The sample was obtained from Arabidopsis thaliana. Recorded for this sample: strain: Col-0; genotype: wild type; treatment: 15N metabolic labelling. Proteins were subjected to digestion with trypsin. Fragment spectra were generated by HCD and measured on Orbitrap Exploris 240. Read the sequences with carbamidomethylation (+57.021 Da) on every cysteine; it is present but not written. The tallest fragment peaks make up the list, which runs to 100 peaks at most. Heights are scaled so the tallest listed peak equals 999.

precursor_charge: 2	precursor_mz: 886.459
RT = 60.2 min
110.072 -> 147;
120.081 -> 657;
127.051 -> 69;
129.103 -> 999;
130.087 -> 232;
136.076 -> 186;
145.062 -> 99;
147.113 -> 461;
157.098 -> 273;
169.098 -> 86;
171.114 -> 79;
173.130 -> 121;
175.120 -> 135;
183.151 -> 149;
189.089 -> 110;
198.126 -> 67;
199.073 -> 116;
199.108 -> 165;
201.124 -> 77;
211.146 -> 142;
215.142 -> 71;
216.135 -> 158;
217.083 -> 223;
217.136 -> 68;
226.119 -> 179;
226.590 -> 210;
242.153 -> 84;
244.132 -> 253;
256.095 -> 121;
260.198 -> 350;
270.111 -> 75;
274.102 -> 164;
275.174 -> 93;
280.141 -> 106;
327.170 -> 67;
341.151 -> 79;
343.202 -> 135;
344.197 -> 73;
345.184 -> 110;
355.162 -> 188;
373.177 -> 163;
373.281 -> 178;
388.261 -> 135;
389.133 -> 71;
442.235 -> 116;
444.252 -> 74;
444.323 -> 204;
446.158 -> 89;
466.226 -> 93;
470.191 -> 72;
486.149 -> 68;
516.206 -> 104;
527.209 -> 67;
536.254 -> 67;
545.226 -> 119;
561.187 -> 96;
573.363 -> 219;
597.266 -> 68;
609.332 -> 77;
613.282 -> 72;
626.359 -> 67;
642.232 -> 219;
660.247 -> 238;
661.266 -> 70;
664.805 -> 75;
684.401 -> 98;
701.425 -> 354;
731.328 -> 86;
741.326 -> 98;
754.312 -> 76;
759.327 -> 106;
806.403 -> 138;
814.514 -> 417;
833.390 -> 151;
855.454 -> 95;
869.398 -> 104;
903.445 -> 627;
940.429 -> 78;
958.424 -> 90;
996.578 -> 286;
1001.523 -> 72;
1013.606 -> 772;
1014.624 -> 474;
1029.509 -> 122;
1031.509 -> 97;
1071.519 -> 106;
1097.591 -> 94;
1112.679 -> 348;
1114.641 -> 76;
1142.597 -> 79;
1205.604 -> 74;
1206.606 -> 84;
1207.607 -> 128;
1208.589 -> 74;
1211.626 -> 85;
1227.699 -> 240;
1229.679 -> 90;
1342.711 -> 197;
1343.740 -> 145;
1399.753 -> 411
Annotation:
- 147.113: y(1)
- 260.198: y(2)
- 373.281: y(3)
- 444.323: y(4)
- 573.363: y(5)
- 701.425: y(6)
- 814.514: y(7)
- 1013.606: y(9)
- 1112.679: y(10)
- 1227.699: y(11)
- 1342.711: y(12)
- 1399.753: y(13)
- 157.098: b(2)
- 244.132: b(3)
- 373.177: b(4)
- 545.226: b(6)
- 660.247: b(7)
- 759.327: b(8)
- 958.424: b(10)
- 1071.519: b(11)
- 130.087: y(1)-17
- 684.401: y(6)-17
- 996.578: y(9)-17
- 226.119: b(3)-18
- 355.162: b(4)-18
- 527.209: b(6)-18
- 642.232: b(7)-18
- 129.103: a(2)
- 216.135: a(3)
- 731.328: a(8)
- 127.051: internal GS-18
- 145.062: internal GS
- 189.089: internal SE-28
- 199.073: internal SE-18
- 217.083: internal SE
- 242.153: internal LQ
- 389.133: internal SEGD
- 442.235: internal ALQE
Best candidate: VGSEGDDVQALQEALLK (prob. 99%)
Mods: none | Backbone bonds with an ion: 14 of 16 | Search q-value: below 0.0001 | Residues the ladder does not order: V1-G2, Q9-A10